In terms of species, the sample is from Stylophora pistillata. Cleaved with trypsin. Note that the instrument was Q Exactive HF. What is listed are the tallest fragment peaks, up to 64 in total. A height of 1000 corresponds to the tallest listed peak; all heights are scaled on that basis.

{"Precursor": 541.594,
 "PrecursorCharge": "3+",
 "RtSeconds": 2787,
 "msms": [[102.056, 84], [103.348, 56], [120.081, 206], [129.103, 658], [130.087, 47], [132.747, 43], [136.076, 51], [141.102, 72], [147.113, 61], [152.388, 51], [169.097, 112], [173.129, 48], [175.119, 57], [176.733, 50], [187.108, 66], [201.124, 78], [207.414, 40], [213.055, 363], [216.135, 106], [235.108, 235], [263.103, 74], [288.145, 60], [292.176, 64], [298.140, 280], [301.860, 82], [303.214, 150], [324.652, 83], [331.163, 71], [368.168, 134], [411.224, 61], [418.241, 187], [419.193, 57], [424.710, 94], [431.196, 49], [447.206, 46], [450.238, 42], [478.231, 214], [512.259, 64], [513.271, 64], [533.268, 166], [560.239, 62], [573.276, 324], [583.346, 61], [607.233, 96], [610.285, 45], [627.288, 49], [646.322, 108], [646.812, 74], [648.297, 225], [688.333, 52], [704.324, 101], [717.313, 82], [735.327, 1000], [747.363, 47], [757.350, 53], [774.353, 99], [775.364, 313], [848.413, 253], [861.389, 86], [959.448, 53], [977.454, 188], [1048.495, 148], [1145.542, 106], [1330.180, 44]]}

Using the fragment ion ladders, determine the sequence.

With a charge of 3+, the precursor at m/z 541.594 amounts to 1621.760 Da as a neutral molecule.

From the C-terminus, the y series, with water plus one proton (19.018) as its origin:
y1 147.113: +128.095 = K
y2 303.214: +156.101 = R
y3 418.241: +115.027 = D
y4 533.268: +115.027 = D
y5 648.297: +115.029 = D
y6 735.327: +87.030 = S
y7 848.413: +113.086 = L/I
y8 977.454: +129.041 = E
y9 1048.495: +71.041 = A
y10 1145.542: +97.047 = P
Final y -> MH+: 477.23 = a stretch that the mass alone does not identify

b series | from N-terminus | start H+ (1.007):
b2 216.135: +215.128 = a gap that fits K + S (order open)
b3 331.163: +115.028 = D
b4 478.231: +147.068 = F
b6 646.322: +168.091 = a gap that fits A + P (order open)
b7 775.364: +129.042 = E

That gives <gap 215.128>DFPAELSDDDRK; these steps do not settle the rest. Any L could be I.

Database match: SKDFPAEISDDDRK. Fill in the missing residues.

215.128 = SK (calculated 215.127)
Its calculated mass is 1621.758 Da, and the precursor gives 1621.760.

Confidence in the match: 0.99
Fragment annotation:
  102.056 imm. E
  120.081 imm. F
  129.103 y1-H2O
  130.087 y1-NH3
  141.102 int(PA-CO)
  147.113 y1
  169.097 int(PA)
  173.129 int(IS-CO)
  201.124 int(IS)
  216.135 b2
  235.108 int(DF-CO)
  263.103 int(DF)
  288.145 b5^2+
  298.140 int(PAE)
  303.214 y2
  324.652 y5^2+
  331.163 b3
  368.168 y6^2+
  411.224 int(PAEI)
  418.241 y3
  424.710 y7^2+
  431.196 int(DFPA)
  450.238 a4
  478.231 b4
  533.268 y4
  573.276 y10^2+
  646.322 b6
  646.812 y11^2+
  648.297 y5
  704.324 y12^2+
  717.313 y6-H2O
  735.327 y6
  757.350 b7-H2O
  775.364 b7
  848.413 y7
  959.448 y8-H2O
  977.454 y8
  1048.495 y9
  1145.542 y10